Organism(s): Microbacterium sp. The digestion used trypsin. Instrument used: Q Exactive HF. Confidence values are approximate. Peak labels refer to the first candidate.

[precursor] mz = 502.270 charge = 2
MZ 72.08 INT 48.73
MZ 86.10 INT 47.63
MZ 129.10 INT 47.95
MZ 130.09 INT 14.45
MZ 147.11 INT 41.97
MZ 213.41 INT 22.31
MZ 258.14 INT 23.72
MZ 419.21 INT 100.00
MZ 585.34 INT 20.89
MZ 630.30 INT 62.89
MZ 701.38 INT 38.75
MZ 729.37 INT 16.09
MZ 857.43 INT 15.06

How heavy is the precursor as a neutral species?
Computed: 1002.525 Da. Method: (m/z − 1.00728) × 2.

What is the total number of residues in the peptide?
Number of residues: 8.

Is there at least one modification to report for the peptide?
No, none.

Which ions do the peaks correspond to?
- 147.11: y1 +K
- 585.34: y5
- 419.21: b3 +RFD
- 630.30: b5 +PN
- 729.37: b6 +V
- 857.43: b7 +Q
- 129.10: y1-H2O
- 130.09: y1-NH3
- 258.14: y2-NH3
- 701.38: a6
- 72.08: Imm-V

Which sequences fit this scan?
1) RFDPNVQK - high, 99%

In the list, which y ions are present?
y1 and y5.

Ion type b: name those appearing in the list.
b3, b5, b6 and b7.